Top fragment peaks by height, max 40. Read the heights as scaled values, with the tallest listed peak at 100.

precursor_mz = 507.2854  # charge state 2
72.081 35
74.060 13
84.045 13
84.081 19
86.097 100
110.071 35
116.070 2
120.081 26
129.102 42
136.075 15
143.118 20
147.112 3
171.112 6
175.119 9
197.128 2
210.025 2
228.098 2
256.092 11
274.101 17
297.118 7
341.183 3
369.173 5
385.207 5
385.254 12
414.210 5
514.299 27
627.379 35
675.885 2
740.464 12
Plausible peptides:
1. DGTLIEIRP [secure]
Mods: none
Formula: C44H76N12O15
Monoisotopic mass: 1012.5553 Da
Precursor error: +0.9 ppm
Bonds covered: 5 of 8
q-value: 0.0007
From protein: L,D-TPase catalytic domain-containing protein (PP_1451, Q88MW7)
Position in protein: 176-184
Species: Pseudomonas putida
Stretches of unproven order: D1-T3, I7-R8
Peaks accounted for: 74.060: immonium T, 84.045: immonium E-H2O, 86.097: immonium L/I, 116.070: y1, 256.092: b3-H2O, 274.101: b3, 369.173: b4-H2O, 385.254: y3, 514.299: y4, 627.379: y5, 740.464: y6

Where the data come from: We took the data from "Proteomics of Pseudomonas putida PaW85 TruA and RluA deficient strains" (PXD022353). Sample species: Pseudomonas putida KT2440. Sample details: strain: PaW85 (KT2440 isogenic); material: whole cells; genotype: rluA deletion; medium: M9 glucose + casamino acids; time: mid-log phase. The digest was prepared with trypsin. Measurements were performed with LTQ Orbitrap XL as the instrument.